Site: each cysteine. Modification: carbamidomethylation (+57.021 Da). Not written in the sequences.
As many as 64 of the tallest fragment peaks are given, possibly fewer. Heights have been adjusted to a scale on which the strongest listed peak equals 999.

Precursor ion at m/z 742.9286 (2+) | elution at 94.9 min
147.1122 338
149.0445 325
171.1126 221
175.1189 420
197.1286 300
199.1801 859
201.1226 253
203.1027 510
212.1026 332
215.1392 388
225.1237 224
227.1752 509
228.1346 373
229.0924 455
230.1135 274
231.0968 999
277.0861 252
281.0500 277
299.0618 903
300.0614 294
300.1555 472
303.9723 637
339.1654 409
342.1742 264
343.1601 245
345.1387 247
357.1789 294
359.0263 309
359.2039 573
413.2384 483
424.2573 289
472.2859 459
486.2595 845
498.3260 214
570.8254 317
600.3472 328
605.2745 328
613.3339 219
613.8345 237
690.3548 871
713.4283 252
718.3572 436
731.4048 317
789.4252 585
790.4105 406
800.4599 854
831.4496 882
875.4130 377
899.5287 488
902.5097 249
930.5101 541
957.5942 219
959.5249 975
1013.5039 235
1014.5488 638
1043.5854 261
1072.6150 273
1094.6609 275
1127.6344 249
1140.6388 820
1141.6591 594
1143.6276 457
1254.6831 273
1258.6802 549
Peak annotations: y1 147.1122, a2 199.1801, b2 227.1752, internal-IAD 300.1555, b4 413.2384, y5 486.2595, y7 690.3548, y8 789.4252, y9 902.5097, y10 959.5249, y11 1072.6150, y13 1258.6802
Leading candidate: LIADIGLVGFPNAGK (confidence 0.99)
Modified residues: none
Mass error: +1.9 ppm
Backbone bonds with an ion: 8 of 14
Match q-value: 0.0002
Source protein: GTP-binding protein 10 (GTPBP10, Q3MHG6)
Residues: 147-161
Looks chimeric with: ELNLDVSIQLPSR, 2+, precursor 742.41. Ions: y1 175.1189, b3 357.1789, y3 359.2039, y4 472.2859, y5 600.3472, y6 713.4283, y7 800.4599, y8 899.5287, y10 1127.6344

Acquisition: Sample species: Bos taurus. Recorded for this sample: material: testes parenchyma. The enzyme used for digestion was trypsin. Instrument and fragmentation method: Q Exactive, HCD.